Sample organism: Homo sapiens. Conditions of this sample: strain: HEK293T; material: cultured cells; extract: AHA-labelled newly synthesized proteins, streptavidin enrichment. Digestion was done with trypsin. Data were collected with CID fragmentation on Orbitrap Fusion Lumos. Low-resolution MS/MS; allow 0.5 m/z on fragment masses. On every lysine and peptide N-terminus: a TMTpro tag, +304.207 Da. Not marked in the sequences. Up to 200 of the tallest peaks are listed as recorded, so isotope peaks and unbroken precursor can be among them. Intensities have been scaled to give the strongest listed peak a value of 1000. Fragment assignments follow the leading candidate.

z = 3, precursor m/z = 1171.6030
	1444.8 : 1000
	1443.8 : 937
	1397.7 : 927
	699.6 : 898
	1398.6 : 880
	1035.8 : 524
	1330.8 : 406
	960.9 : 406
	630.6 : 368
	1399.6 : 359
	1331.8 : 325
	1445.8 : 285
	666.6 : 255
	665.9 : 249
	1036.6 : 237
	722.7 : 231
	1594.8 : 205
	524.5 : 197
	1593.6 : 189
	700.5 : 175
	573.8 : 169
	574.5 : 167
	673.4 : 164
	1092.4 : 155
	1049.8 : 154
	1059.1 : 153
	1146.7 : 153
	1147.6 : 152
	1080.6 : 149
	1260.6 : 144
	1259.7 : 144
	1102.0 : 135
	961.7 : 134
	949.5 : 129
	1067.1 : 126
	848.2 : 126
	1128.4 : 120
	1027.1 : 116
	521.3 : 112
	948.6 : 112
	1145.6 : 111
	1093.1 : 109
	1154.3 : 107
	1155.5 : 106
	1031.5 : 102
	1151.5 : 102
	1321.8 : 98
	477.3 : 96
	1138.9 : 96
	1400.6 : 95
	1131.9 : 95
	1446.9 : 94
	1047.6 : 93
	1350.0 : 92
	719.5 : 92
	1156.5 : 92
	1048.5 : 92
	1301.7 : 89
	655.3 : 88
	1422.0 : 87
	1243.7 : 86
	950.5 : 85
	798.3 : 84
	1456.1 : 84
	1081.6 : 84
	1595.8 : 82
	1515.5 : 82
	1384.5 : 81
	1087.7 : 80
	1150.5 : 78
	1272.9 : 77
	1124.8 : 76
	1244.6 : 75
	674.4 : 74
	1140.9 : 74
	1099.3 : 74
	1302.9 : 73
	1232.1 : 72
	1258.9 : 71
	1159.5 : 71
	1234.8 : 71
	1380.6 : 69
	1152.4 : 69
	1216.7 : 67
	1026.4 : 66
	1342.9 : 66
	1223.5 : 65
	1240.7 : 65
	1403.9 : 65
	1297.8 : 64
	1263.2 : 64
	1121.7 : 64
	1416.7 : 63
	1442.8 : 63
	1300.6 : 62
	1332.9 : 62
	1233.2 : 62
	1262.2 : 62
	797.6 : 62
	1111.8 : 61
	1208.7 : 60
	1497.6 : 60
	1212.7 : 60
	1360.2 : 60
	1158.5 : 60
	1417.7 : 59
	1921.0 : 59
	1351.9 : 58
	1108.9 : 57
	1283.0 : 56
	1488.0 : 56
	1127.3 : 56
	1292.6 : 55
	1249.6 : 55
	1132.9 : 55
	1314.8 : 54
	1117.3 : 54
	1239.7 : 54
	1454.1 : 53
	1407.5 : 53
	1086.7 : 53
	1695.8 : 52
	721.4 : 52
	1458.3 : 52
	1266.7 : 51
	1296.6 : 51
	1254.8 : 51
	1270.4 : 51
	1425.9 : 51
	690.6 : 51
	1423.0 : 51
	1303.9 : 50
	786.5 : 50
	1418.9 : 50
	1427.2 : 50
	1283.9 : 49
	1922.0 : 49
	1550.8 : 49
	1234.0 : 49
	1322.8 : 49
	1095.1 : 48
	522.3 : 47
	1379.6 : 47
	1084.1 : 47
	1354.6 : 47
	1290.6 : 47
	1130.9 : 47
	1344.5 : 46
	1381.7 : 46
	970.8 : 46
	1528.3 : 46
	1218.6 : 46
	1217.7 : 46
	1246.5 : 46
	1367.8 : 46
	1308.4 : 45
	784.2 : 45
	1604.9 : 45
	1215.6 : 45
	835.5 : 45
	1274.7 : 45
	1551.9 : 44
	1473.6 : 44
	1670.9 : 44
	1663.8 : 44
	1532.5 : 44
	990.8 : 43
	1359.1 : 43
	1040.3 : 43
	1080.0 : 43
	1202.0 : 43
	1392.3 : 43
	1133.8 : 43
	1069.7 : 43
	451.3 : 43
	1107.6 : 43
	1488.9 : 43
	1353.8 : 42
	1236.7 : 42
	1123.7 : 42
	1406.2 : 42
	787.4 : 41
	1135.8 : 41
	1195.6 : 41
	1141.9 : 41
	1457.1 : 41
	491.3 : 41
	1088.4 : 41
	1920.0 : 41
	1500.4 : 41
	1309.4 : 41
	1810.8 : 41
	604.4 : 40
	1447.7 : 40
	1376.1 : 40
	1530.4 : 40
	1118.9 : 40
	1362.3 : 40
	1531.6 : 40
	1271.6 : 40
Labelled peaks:
521.3  y4
721.4  y6 +TV
835.5  y7 +N
949.5  y8 +N
1080.6  y9 +M
1243.7  y10 +Y
1300.6  y11 +G
1397.7  y12 +P
699.6  y12^2+
1593.6  y14 +PV
848.2  y15^2+ +T
1035.8  y18^2+ +PYD
1092.4  y19^2+ +L
491.3  b1 +W
604.4  b2 +I
719.5  b3 +D
948.6  b5 +TQ
1047.6  b6 +V
1146.7  b7 +V
1259.7  b8 +L
630.6  b8^2+
1330.8  b9 +A
1443.8  b10 +L
1920.0  b14
960.9  b14^2+
1059.1  b16^2+ +PV
1049.8  b16-18^2+
522.3  y4 13C
950.5  y8 13C
1081.6  y9 13C
1244.6  y10 13C
1331.8  b9 13C
1398.6  y12 13C
1444.8  b10 13C
1594.8  y14 13C
1921.0  b14 13C
Candidate: WIDTQVVLALPYDTPVPGYMNNTVNTMR
Certainty: near certain, 99%
Modified residues: only the fixed ones
Chemical formula: C152[13C]7H247N37[15N]2O46S2
Monoisotopic mass: 3511.7804 Da
Mass error: +1.9 ppm
Matched intensity: 44%
Backbone bonds with an ion: 19 of 27
From protein: Glycogen phosphorylase, liver form (PYGL, P06737)